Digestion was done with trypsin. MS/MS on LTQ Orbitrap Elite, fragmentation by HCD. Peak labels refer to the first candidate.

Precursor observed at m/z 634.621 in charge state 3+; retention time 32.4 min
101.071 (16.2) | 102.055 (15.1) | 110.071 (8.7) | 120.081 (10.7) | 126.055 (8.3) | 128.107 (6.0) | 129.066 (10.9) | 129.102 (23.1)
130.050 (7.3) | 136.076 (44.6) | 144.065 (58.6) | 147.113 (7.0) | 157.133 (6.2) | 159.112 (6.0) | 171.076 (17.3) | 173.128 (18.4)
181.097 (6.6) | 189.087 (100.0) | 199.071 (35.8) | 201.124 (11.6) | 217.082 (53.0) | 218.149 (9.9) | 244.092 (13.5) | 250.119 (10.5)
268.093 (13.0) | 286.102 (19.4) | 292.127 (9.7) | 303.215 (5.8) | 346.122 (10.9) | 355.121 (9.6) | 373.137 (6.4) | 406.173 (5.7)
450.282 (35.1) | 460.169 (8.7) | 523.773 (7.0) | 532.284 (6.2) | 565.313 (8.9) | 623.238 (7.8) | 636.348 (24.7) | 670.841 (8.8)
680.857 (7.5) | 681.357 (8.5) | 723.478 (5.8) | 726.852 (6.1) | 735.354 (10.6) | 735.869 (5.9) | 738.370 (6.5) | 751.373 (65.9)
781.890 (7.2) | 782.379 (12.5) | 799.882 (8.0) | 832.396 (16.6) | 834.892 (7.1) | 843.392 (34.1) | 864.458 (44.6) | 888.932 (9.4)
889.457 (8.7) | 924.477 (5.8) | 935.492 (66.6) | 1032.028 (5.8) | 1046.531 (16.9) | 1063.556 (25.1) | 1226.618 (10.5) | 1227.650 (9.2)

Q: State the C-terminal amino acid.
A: It is lysine (K).

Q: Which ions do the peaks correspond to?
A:
- 147.11: y1 +K
- 303.22: y2 +R
- 450.28: y3 +F
- 565.31: y4 +D
- 636.35: y5 +A
- 751.37: y6 +D
- 864.46: y7 +L
- 935.49: y8 +A
- 1063.56: y9 +Q
- 532.28: y9++
- 1226.62: y10 +Y
- 670.84: y11++ +N
- 735.35: y12++ +E
- 799.88: y13++ +E
- 843.39: y14++ +S
- 217.08: b2 +DT
- 129.10: y1-H2O
- 1046.53: y9-NH3
- 523.77: y9-NH3++
- 726.85: y12-NH3++
- 199.07: b2-H2O
- 286.10: b3-H2O
- 189.09: a2
- 244.09: internal EN
- 292.13: internal YQ
- 346.12: internal SEE
- 373.14: internal EEN
- 406.17: internal NYQ
- 460.17: internal SEEN
- 101.07: imm Q
- 102.06: imm E
- 120.08: imm F
- 136.08: imm Y

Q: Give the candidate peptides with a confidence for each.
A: DTSEENYQALDADFRK
Assignment confidence: near certain, 99%

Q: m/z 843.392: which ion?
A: mz=843.392; ion=y14++; description=the last 14 residues (SEENYQALDADFRK), charge 2+

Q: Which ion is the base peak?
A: mz=189.087; ion=a2; description=the first 2 residues (DT), charge 1+, minus CO

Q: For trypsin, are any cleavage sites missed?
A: 1, namely after R15.